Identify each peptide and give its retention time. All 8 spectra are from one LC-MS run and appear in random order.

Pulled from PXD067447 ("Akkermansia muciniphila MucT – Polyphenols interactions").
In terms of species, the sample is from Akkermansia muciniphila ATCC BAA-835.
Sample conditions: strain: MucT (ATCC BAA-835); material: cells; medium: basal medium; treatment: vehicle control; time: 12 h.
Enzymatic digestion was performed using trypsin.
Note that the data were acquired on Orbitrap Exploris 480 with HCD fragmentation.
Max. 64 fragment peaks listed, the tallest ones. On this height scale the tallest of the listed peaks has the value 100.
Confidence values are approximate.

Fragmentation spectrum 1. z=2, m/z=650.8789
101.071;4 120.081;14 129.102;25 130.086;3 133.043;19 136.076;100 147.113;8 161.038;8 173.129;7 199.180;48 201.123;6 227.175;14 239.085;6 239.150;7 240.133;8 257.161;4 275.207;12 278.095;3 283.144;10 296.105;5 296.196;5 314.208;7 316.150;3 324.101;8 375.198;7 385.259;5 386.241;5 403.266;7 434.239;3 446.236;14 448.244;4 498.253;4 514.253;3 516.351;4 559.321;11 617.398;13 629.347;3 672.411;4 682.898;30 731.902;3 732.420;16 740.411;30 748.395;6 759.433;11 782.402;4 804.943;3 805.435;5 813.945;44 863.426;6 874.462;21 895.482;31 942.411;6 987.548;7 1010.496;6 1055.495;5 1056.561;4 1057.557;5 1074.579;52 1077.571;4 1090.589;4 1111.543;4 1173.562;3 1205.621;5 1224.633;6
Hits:
1. LISLDSLLANNK, probability 99%
What each peak is:
129.102 → y1-18
130.086 → y1-17
147.113 → y1
199.180 → a2
227.175 → b2
296.196 → b3-18
314.208 → b3
316.150 → int. SLD
375.198 → y3
446.236 → y4
559.321 → y5
629.347 → b6
672.411 → y6
759.433 → y7
874.462 → y8
987.548 → y9
1056.561 → y10-18
1057.557 → y10-17
1074.579 → y10
Probable co-eluting peptide: GCYFDLRSIYDTIQKK (3+, m/z 650.67): b2 161.038, y2 275.207, b3 324.101, y3 403.266, y4 516.351, y5 617.398, y6 732.420, y7 895.482, b8 942.411, b9 1055.495
RT: 39.5 min

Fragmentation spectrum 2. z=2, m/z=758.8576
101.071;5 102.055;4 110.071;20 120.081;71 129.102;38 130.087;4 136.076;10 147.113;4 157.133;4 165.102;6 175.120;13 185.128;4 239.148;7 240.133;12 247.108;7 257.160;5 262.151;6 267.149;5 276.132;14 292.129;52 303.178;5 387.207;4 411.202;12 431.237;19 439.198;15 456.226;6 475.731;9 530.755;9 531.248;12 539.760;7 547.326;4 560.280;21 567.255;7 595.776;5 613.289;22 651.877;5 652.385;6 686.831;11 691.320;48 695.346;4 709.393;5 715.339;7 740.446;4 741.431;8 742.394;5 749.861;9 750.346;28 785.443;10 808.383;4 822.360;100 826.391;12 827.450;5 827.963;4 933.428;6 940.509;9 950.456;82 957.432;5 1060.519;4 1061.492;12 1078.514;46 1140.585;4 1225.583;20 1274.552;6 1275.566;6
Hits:
1. SGFFQKMMEQQR, probability 99%
What each peak is:
101.071 → Imm-Q
102.055 → Imm-E
120.081 → Imm-F
175.120 → y1
257.160 → int. QK
276.132 → int. FQ
292.129 → b3
303.178 → y2
411.202 → a4
431.237 → y3
439.198 → b4
475.731 → y7^2+
530.755 → y8-18^2+
531.248 → y8-17^2+
539.760 → y8^2+
560.280 → y4
567.255 → b5
613.289 → y9^2+
686.831 → y10^2+
691.320 → y5
695.346 → b6
715.339 → y11^2+
750.346 → parent-17^2+
808.383 → b7-18
822.360 → y6
826.391 → b7
933.428 → y7-17
950.456 → y7
957.432 → b8
1061.492 → y8-17
1078.514 → y8
1225.583 → y9
RT: 29.4 min

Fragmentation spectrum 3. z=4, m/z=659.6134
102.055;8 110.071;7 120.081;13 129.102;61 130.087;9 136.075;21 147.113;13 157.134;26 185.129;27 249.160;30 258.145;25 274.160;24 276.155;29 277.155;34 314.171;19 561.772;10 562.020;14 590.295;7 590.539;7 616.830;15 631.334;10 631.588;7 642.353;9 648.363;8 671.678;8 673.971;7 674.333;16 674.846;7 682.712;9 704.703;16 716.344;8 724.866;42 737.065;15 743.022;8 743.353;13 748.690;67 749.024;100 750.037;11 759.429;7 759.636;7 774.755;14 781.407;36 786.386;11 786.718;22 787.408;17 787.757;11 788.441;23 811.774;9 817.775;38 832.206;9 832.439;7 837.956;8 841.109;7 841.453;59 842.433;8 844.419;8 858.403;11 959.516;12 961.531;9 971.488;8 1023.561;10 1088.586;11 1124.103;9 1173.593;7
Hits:
1. IAELYKDKILTDISGIRDLSDEK, probability 99%
What each peak is:
102.055 → Imm-E
129.102 → y1-18
130.087 → y1-17
136.075 → Imm-Y
147.113 → y1
157.134 → a2
185.129 → b2
249.160 → int. LY-28
258.145 → y2-18
276.155 → y2
277.155 → int. LY
314.171 → b3
616.830 → y11^2+
674.333 → y12^2+
682.712 → y18^3+
716.344 → y13-17^2+
724.866 → y13^2+
737.065 → y19^3+
774.755 → y20^3+
781.407 → y14^2+
817.775 → y21^3+
837.956 → y15^2+
841.453 → y22^3+
844.419 → y7-18
959.516 → y17^2+
961.531 → b8
1023.561 → y18^2+
RT: 34.9 min

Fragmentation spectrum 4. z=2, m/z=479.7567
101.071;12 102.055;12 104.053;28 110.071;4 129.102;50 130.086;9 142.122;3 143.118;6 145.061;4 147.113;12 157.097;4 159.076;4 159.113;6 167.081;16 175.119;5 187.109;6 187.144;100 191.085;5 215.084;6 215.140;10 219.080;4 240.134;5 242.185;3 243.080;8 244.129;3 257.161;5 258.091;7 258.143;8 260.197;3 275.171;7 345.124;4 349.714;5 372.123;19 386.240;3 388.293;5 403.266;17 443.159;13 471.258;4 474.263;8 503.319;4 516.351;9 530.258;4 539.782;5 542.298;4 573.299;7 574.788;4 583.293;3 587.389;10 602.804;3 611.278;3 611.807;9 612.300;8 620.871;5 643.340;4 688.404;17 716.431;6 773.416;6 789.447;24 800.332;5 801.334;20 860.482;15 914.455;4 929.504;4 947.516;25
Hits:
1. [Gln->pyro-Glu]-QMEAIKQK, probability 99%
What each peak is:
101.071 → Imm-Q
102.055 → Imm-E
104.053 → Imm-M
129.102 → y1-18
130.086 → y1-17
147.113 → y1
215.084 → a2
243.080 → b2
257.161 → y2-18
258.143 → y2-17
275.171 → y2
349.714 → y6-18^2+
372.123 → b3
386.240 → y3-17
403.266 → y3
443.159 → b4
516.351 → y4
587.389 → y5
716.431 → y6
Probable co-eluting peptide: TLGSMSATGQDKIK (3+, m/z 479.59): b2 215.140, y2 260.197, y3 388.293, y4 503.319, y6 688.404, y7 789.447, y8 860.482, y9 947.516
RT: 14.3 min

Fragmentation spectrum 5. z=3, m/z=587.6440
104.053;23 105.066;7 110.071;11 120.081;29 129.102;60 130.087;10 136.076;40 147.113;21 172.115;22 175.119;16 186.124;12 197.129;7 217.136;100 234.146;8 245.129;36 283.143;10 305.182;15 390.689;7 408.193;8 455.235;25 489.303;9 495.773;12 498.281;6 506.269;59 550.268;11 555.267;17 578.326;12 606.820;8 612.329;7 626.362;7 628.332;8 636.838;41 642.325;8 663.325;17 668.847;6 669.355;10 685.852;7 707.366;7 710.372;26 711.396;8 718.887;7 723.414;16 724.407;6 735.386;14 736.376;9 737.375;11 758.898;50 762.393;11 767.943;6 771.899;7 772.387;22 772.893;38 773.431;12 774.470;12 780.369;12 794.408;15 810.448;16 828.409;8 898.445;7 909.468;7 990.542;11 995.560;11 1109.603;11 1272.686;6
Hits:
1. MLPFYNGKSPHAIASK, probability 99%
What each peak is:
104.053 → Imm-M
110.071 → Imm-H
120.081 → Imm-F
129.102 → y1-18
130.087 → y1-17
136.076 → Imm-Y
147.113 → y1
186.124 → int. GK
217.136 → a2
234.146 → y2
245.129 → b2
305.182 → y3
408.193 → int. PFY
489.303 → y5
498.281 → y10^2+
506.269 → y14^3+
626.362 → y6
628.332 → y12-17^2+
636.838 → y12^2+
663.325 → b12-18^2+
710.372 → y13^2+
723.414 → y7
758.898 → y14^2+
810.448 → y8
995.560 → y10
1109.603 → y11
1272.686 → y12
RT: 22.5 min

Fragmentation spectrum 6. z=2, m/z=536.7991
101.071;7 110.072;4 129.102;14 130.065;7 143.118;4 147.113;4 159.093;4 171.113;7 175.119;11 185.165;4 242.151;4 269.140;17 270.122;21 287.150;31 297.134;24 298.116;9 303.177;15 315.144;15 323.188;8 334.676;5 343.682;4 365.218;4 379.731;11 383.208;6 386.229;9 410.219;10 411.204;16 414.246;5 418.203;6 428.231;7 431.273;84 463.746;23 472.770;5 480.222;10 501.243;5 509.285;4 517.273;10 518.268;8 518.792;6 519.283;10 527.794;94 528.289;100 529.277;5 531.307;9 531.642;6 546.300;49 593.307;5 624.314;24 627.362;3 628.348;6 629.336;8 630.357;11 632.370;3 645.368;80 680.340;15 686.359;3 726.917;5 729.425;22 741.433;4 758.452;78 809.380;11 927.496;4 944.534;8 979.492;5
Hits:
1. QWIVDQRK, probability 99%
What each peak is:
101.071 → a1
129.102 → y1-18
147.113 → y1
159.093 → Imm-W
287.150 → a2
297.134 → b2-18
298.116 → b2-17
315.144 → b2
323.188 → y5^2+
379.731 → y6^2+
410.219 → b3-18
411.204 → b3-17
414.246 → y3-17
428.231 → b3
431.273 → y3
463.746 → b7^2+
472.770 → y7^2+
509.285 → b4-18
527.794 → parent-18^2+
528.289 → parent-17^2+
529.277 → y4-17
546.300 → y4
624.314 → b5-18
627.362 → y5-18
628.348 → y5-17
645.368 → y5
741.433 → y6-17
758.452 → y6
944.534 → y7
Probable co-eluting peptide: RGETGKGLESLTCTR (3+, m/z 536.61): y1 175.119, y4 480.222, b5 501.243, y5 593.307, b6 629.336, y6 680.340, b7 686.359, y7 809.380, y9 979.492
RT: 16.2 min

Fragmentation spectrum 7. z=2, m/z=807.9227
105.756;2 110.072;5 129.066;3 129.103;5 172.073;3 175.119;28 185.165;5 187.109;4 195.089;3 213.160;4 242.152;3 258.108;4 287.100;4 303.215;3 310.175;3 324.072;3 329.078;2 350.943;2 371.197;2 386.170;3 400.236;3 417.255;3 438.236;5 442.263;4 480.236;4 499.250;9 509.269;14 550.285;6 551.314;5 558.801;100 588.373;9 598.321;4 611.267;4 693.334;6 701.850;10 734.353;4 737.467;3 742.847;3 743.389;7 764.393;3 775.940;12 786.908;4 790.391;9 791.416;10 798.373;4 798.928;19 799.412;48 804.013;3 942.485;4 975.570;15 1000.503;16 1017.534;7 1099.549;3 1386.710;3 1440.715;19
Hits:
1. IVNGDVPESMRNKR, probability 99%
What each peak is:
172.073 → int. NG
175.119 → y1
185.165 → a2
213.160 → b2
287.100 → int. NGD
303.215 → y2
310.175 → b3-17
386.170 → int. VNGD
400.236 → y3-17
417.255 → y3
499.250 → b5
509.269 → y8^2+
550.285 → y9-17^2+
558.801 → y9^2+
598.321 → b6
693.334 → y12-17^2+
701.850 → y12^2+
791.416 → y6
798.928 → parent-18^2+
799.412 → parent-17^2+
1000.503 → y8-17
1017.534 → y8
1099.549 → y9-17
1440.715 → b13
RT: 11.2 min

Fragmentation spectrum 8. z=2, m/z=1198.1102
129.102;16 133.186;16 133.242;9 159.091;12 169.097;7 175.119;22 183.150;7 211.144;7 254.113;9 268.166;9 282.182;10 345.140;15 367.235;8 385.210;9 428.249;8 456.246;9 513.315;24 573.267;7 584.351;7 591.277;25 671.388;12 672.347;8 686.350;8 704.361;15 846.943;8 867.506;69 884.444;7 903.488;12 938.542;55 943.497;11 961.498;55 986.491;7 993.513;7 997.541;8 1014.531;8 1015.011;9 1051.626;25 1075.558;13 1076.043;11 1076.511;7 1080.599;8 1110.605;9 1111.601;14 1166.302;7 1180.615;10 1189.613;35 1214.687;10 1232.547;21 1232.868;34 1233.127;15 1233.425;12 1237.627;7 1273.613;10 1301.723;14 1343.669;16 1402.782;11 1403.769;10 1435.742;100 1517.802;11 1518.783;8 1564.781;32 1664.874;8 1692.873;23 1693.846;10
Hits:
1. SSPIASTSFDTSYIAPVSAPAGLR, probability 99%
What each peak is:
175.119 → y1
254.113 → b3-18
268.166 → int. APV
282.182 → int. PIA
385.210 → b4
428.249 → a5
456.246 → b5
513.315 → y5
584.351 → y6
671.388 → y7
867.506 → y9
938.542 → y10
961.498 → y19-18^2+
1051.626 → y11
1189.613 → parent-17^2+
1214.687 → y12
1301.723 → y13
1402.782 → y14
1517.802 → y15
1664.874 → y16
RT: 35.4 min